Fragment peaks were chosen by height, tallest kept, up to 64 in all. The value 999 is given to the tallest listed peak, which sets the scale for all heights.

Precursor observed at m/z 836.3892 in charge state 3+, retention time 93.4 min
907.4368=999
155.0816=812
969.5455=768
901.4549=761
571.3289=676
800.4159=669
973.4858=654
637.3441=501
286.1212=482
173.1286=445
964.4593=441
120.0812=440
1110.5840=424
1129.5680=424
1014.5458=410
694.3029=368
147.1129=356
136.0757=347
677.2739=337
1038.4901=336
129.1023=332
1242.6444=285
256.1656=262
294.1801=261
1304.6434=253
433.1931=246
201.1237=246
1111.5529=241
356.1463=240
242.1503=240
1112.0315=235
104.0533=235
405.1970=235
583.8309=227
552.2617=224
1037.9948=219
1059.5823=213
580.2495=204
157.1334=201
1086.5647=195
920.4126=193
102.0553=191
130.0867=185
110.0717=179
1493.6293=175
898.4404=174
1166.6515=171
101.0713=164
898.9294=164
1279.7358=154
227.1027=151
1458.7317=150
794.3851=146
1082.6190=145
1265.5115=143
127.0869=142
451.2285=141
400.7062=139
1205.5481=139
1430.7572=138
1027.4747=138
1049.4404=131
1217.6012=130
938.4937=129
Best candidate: PGMFFNPEESELDLTYGNRYK
Estimated probability: 99%
Calculated mass: 2506.1475 Da
Share of listed intensity explained: 65%
Backbone bonds with an ion: 15 of 20
Source protein: Glucose-6-phosphate 1-dehydrogenase X (G6pdx, Q00612)
Fragment ions: y15^2 = 907.4368; b2 = 155.0816; y7 = 901.4549; y6 = 800.4159; y5 = 637.3441; b3 = 286.1212; y16^2 = 964.4593; immonium F = 120.0812; y9 = 1129.5680; y8 = 1014.5458; b6 = 694.3029; y1 = 147.1129; immonium Y = 136.0757; b6-NH3 = 677.2739; y17^2 M+1 = 1038.4901; y1-H2O = 129.1023; y10 = 1242.6444; b4 = 433.1931; y9-H2O = 1111.5529; PEE internal = 356.1463; immonium M = 104.0533; a4 = 405.1970; a5 = 552.2617; y17^2 = 1037.9948; b5 = 580.2495; b8 = 920.4126; immonium E = 102.0553; y1-NH3 = 130.0867; b13 = 1493.6293; y15-H2O^2 = 898.4404; y15-NH3^2 = 898.9294; PE internal = 227.1027; y12 = 1458.7317; y13^2 = 794.3851; b11 = 1265.5115; a2 = 127.0869; y7^2 = 451.2285; y6^2 = 400.7062; y20^2 = 1205.5481; b9 = 1049.4404

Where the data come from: Origin (species): Mus musculus. Experimental condition: strain: C57BL/10J; extract: SDS lysate, MED FASP LysC and trypsin digest. Proteins were digested with trypsin. MS/MS on Q Exactive HF, fragmentation by HCD.